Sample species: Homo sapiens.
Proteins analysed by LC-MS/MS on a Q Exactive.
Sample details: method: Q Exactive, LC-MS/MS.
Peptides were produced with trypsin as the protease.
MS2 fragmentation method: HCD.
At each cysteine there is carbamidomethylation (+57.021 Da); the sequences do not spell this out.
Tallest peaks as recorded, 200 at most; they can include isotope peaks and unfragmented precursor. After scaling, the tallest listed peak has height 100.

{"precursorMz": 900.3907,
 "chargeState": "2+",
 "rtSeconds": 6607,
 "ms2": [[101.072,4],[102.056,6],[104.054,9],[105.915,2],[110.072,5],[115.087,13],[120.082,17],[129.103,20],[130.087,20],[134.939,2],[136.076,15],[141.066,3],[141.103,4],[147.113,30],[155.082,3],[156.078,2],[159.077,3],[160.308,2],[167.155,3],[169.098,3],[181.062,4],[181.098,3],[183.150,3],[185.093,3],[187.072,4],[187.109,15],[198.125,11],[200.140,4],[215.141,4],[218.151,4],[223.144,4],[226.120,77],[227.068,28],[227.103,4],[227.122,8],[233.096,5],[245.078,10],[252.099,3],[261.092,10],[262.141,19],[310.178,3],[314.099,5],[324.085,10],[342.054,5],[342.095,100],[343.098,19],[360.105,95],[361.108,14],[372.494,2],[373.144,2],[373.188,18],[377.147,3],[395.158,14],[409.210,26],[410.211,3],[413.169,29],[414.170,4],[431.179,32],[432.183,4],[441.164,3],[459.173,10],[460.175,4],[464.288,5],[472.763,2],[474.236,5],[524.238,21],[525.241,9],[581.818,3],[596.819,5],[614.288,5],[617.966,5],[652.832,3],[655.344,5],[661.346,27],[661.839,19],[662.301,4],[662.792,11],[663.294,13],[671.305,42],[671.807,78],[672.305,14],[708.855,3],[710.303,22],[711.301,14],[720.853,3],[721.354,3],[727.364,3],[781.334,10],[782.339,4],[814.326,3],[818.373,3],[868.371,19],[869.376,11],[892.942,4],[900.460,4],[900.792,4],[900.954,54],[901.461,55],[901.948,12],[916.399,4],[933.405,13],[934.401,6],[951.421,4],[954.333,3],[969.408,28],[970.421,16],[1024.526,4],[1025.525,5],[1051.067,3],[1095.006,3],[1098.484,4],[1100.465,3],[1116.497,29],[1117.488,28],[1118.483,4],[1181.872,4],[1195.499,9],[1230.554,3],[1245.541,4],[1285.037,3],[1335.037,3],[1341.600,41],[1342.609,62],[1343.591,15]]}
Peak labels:
y1	147.113
y2	262.141
y3	409.210
y4	524.238
y6	710.303
y7	781.334
y8	868.371
y10	1116.497
y12	1341.600
y12 2+	671.305
b2	245.078
b3	360.105
b4	459.173
y1-H2O	129.103
y1-NH3	130.087
y10-H2O	1098.484
y12-H2O 2+	662.301
y12-NH3 2+	662.792
b2-H2O	227.068
b3-H2O	342.095
b4-H2O	441.164
b7-NH3	814.326
a1	102.056
a4	431.179
internal SA-H2O	141.066
internal SA	159.077
internal GE	187.072
internal PQ-CO	198.125
internal PQ	226.120
internal PQF	373.188
internal PQFT	474.236
imm. Q	101.072
imm. F	120.082
internal PQ M+1	227.122
b3-H2O M+1	343.098
b3 M+1	361.108
y3 M+1	410.211
a4 M+1	432.183
b4 M+1	460.175
y4 M+1	525.241
y12-NH3 2+ M+1	663.294
y6 M+1	711.301
y7 M+1	782.339
y8 M+1	869.376
y12 M+1	1342.609
ID: EDDVPQFTSAGEN[+0.9840]FDK
Confidence: 99%
Mods: deamidation on N13 | Elemental formula: C77H110N18O32 | Theoretical neutral mass: 1798.7534 Da | Precursor mass error: +7.5 ppm | Intensity explained: 57% | Organism: Homo sapiens